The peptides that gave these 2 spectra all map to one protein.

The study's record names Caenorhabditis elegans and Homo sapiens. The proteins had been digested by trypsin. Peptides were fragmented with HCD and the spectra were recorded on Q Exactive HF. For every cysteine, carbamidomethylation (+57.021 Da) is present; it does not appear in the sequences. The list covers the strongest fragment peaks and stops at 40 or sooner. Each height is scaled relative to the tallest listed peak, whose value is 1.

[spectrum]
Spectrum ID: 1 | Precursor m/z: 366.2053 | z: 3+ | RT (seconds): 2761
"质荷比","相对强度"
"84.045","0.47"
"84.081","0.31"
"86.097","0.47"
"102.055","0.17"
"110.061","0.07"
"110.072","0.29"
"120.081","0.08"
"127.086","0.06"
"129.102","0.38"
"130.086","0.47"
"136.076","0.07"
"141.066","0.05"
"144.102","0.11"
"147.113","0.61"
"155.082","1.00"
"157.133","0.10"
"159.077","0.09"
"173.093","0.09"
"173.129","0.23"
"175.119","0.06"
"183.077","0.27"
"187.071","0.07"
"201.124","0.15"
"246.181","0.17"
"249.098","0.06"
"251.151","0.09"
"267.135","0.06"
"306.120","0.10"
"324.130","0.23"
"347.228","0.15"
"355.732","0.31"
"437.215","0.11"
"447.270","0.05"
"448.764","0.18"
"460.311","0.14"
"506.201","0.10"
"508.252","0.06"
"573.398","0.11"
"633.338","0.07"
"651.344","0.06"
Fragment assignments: y1 147.11; imm(L/I) 86.10; imm(E-H2O) 84.05; y1-NH3 130.09; y1-H2O 129.10; imm(K-NH3) 84.08; y6++ 355.73; imm(H) 110.07; b2-H2O 183.08; int. TV-CO 173.13; int. GEH 324.13; y8++ 448.76; a1 102.06; y2 246.18; y3 347.23; int. TV 201.12; y4 460.31; y5 573.40; int. GEHL 437.22; int. GEH-H2O 306.12; b5-H2O 506.20; int. GE-CO 159.08; a2 173.09; int. HL 251.15; int. GE 187.07
First choice: EAGEHLITVK (99%)

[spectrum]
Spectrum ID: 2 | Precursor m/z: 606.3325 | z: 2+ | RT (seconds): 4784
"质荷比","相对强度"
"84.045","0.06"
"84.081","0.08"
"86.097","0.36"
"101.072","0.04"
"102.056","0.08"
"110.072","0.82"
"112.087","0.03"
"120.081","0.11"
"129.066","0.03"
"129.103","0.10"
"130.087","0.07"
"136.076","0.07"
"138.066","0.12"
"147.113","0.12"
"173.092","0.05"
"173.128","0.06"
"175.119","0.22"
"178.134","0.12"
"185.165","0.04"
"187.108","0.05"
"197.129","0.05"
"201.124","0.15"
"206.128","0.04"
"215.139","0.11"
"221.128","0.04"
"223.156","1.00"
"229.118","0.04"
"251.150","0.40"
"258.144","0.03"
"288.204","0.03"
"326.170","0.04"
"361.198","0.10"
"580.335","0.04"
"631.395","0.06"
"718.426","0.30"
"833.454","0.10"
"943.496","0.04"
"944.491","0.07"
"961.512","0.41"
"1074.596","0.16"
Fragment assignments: a2 223.16; imm(H) 110.07; y8 961.51; b2 251.15; imm(L/I) 86.10; y6 718.43; y1 175.12; y9 1074.60; imm(F) 120.08; y7 833.45; b3-H2O 361.20; y8-NH3 944.49; imm(Q-NH3) 84.05; y5 631.40; imm(Q) 101.07; y8-H2O 943.50; y2 288.20; imm(R-NH3) 112.09
First choice: HIQDSPFVLR (99%)

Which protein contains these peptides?
Calponin-homology (CH) domain-containing protein (fln-1, U4PBJ9, Caenorhabditis elegans).